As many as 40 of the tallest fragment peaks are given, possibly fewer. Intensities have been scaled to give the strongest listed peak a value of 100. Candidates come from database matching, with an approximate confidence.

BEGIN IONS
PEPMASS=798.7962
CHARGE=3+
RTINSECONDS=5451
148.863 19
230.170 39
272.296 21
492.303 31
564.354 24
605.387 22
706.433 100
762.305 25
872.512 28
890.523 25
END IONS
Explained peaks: 564.354 (y3 +STK(+229.16)); 492.303 (b2 +(+229.16)-YV); 605.387 (b3 +I); 706.433 (b4 +T); 890.523 (b6 +PS); 872.512 (b6-H2O); 230.170 (tag ion)
ID: (+229.16)-YVITPSIQEASVIVTSTK(+229.16) (prob. 90%)
Mods: a TMT 6/10/11-plex tag on the N-terminus and a TMT 6/10/11-plex tag on K18 | Formula: C103[13C]8H186N22[15N]2O33 | Monoisotopic mass: 2393.3823 Da | Precursor error: -6.5 ppm | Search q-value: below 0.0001 | Species: Danio rerio | Measured neutral mass: 2393.367 Da | Residues whose order the peaks leave open: Y1-V2, P5-S6, I7-T15, S16-K18

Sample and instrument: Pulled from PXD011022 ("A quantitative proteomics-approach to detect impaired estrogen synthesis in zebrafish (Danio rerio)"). Organism: Danio rerio. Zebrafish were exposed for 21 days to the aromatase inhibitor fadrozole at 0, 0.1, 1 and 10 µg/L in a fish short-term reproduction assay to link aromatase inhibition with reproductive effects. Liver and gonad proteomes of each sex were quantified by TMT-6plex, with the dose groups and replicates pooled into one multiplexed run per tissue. Recorded for this sample: material: testis; time: 21 days exposure. The proteins were cleaved with trypsin. Acquisition was done on Q Exactive.